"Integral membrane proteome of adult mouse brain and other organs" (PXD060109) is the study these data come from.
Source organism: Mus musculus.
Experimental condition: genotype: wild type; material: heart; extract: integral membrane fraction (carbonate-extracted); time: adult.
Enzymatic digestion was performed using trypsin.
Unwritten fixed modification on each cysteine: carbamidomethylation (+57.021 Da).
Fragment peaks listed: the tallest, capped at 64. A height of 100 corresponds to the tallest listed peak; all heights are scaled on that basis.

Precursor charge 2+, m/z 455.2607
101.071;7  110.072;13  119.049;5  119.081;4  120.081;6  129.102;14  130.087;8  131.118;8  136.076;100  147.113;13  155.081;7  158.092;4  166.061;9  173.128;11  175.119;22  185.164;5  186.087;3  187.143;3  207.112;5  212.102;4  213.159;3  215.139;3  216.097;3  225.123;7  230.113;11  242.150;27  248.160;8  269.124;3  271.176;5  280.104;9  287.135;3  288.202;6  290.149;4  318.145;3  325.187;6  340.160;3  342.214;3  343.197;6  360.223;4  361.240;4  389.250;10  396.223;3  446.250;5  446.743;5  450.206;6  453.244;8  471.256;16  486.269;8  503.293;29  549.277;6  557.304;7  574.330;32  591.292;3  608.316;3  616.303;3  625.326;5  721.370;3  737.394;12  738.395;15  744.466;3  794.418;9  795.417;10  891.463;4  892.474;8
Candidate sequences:
  (fo)-HNLGVLTK 0.40
Precursor neutral mass: 908.507 Da
Peak assignments:
110.072,Imm-H
129.102,y1-18
130.087,y1-17
147.113,y1
166.061,b1
248.160,y2
280.104,b2
361.240,y3
446.250,parent-18^2
446.743,parent-17^2
450.206,b4
549.277,b5
744.466,y7